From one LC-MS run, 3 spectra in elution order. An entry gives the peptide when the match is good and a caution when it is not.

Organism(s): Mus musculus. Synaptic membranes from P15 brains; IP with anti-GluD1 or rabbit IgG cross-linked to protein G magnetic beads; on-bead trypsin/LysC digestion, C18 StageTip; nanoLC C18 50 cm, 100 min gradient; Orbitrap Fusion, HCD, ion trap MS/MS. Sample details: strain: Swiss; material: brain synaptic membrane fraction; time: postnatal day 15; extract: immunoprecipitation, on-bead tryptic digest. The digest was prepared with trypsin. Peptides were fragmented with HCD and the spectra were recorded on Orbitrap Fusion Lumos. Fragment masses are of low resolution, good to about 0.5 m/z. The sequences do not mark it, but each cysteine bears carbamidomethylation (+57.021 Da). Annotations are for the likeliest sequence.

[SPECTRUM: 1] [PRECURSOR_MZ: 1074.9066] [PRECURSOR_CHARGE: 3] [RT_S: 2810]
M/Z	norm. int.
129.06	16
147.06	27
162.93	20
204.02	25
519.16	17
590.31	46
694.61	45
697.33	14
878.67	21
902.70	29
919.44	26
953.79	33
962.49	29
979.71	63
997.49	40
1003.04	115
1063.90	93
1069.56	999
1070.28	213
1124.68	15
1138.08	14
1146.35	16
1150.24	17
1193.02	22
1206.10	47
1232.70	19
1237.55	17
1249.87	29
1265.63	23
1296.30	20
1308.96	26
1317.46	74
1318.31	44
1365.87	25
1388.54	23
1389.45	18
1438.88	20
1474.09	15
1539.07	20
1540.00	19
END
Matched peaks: none
Proposed peptide: unassigned

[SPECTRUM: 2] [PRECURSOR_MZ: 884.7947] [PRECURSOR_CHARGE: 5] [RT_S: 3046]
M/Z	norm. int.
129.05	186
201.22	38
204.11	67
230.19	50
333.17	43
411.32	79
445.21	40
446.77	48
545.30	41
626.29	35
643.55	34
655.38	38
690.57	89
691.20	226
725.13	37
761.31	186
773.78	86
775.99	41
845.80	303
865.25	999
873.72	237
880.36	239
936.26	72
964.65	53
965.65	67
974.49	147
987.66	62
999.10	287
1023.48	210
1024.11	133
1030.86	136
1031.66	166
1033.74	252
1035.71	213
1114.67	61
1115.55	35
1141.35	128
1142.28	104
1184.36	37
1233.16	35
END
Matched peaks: none
Proposed peptide: no reliable match

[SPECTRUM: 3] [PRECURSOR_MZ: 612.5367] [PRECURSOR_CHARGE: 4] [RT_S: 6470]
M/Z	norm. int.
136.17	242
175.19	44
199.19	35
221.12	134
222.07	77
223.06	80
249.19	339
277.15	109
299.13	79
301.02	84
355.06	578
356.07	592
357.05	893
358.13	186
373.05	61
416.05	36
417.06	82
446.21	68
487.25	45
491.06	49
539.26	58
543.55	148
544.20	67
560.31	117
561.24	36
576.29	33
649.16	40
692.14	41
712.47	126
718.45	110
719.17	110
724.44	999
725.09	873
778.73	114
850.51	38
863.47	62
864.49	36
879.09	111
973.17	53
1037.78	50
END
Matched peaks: none
Proposed peptide: unidentified